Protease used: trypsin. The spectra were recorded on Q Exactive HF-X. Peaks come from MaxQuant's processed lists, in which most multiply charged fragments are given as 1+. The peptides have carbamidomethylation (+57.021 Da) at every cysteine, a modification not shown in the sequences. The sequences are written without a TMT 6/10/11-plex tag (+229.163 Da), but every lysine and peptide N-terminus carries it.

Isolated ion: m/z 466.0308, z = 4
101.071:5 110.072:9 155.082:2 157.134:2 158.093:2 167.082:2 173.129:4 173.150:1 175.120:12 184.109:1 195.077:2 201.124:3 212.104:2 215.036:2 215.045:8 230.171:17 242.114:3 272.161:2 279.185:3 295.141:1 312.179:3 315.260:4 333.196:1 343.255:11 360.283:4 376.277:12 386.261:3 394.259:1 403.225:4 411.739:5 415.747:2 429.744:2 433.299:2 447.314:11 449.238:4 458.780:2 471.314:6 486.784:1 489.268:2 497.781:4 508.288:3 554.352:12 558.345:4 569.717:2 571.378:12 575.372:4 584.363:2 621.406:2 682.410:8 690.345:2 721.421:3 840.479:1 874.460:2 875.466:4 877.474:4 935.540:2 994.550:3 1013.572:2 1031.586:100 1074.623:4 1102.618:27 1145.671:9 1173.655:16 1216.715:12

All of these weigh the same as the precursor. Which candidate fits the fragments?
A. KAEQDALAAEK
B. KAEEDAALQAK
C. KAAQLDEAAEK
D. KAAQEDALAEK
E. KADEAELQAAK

The answer is B, KAEEDAALQAK. Number of matched b and y ions: 2 for A, 8 for B, 1 for C, 1 for D and 3 for E.

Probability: 0.99
Peak identities:
101.071 → imm(Q)
230.171 → cleaved tag
376.277 → y1
394.259 → b3 2+
447.314 → y2
458.780 → b4 2+
558.345 → y3-NH3
575.372 → y3
1013.572 → b5-H2O
1031.586 → b5
1074.623 → a6
1102.618 → b6
1173.655 → b7